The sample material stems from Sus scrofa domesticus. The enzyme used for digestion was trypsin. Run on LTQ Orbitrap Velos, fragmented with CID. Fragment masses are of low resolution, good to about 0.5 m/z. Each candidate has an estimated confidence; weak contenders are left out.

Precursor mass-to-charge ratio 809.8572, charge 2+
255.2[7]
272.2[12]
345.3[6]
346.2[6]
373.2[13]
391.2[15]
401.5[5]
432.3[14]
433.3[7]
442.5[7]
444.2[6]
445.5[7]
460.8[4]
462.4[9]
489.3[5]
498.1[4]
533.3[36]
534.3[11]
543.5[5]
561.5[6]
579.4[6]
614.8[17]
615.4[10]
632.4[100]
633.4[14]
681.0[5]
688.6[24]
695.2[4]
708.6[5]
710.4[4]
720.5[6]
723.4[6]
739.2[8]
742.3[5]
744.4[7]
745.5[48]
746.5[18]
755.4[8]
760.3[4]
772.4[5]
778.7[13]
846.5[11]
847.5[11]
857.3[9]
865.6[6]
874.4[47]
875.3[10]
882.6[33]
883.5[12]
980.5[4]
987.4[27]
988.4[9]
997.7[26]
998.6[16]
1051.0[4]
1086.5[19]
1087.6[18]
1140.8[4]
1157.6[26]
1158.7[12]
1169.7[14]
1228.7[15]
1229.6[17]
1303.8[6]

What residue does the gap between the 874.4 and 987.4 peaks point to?
The gap equals 113.0 and corresponds to leucine or isoleucine (L/I), which has a residue mass of 113.1.

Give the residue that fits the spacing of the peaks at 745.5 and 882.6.
The two peaks differ by 137.1; this matches histidine (H), residue mass 137.1.

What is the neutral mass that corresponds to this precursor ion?
A neutral mass of 1617.700 Da follows from (m/z − 1.00728) × 2.

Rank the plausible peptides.
(fo)-NTFAC(cam)DHIVTC(cam)PR [90%]

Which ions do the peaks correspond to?
632.4: y5+; 745.5: y6+; 874.4: b7+; 533.3: y4+; 882.6: y7+; 987.4: b8+; 997.7: y8+; 1157.6: y9+; 688.6: y11++; 1086.5: b9+; 746.5: y6+ iso1; 614.8: y10++; 998.6: y8+ iso1; 1228.7: y10+; 391.2: b3+; 633.4: y5+ iso1; 432.3: y3+; 373.2: b3-H2O+; 1158.7: y9+ iso1; 883.5: y7+ iso1; 272.2: y2+; 534.3: y4+ iso1; 615.4: y5-NH3+; 875.3: b7+ iso1; 857.3: b7-NH3+; 462.4: b4+; 988.4: b8+ iso1; 255.2: y2-NH3+; 444.2: b4-H2O+; 579.4: y9++; 865.6: y7-NH3+; 980.5: y8-NH3+

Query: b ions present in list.
b3, b4, b7, b8 and b9.

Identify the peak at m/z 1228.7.
m/z 1228.7 represents y10+, namely the last 10 residues (ACDHIVTCPR), charge 1+.